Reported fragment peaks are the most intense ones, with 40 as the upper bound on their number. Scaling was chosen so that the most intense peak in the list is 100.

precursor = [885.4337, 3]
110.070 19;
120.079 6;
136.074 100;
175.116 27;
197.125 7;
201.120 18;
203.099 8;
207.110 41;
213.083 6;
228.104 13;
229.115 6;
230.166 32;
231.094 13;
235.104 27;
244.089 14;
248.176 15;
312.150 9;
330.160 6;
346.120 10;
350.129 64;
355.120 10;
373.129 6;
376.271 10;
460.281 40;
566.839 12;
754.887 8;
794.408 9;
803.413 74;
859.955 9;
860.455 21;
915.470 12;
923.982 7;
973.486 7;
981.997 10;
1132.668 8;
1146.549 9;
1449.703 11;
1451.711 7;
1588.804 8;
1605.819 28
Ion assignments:
y1	175.116
y4	460.281
y8	1132.668
y8²⁺	566.839
y11²⁺	754.887
y12	1605.819
y12²⁺	803.413
y13²⁺	859.955
y14²⁺	923.982
b2	235.104
b3	350.129
y12-NH3	1588.804
y12-H2O²⁺	794.408
y14-NH3²⁺	915.470
a2	207.110
SL internal	201.120
TE-CO internal	203.099
TE-H2O internal	213.083
DL internal	229.115
TE internal	231.094
DQ internal	244.089
DLT-H2O internal	312.150
DLT internal	330.160
TED internal	346.120
EDQ-H2O internal	355.120
EDQ internal	373.129
immonium Y	136.074
intact tag	230.166
Proposed sequence: YADLTEDQLPSC(cam)ESLK(tmt)DTIAR
P(correct): 90%
Other candidates: -
Modified residues: carbamidomethylation on C12 and a TMT 6/10/11-plex tag on K16 | Chemical formula: C110[13C]4H185N28[15N]O41S | Mass error: -11.9 ppm | Matched intensity: 82% | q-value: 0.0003 | Taxon: Mus musculus | Measured neutral mass: 2653.279 Da | Order taken from the database: Y1-A2, L4-D7, S11-E13, S14-D17, T18-A20

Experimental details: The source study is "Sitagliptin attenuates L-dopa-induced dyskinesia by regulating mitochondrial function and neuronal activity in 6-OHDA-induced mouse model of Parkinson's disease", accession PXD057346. Biological source: Mus musculus. Experimental condition: run type: fraction series; material: striatum; mixed conditions: vehicle + L-dopa and sitagliptin + L-dopa; fraction: fraction 07. Proteins were cut into peptides with trypsin. Acquisition details: instrument Orbitrap Exploris 240, fragmentation HCD.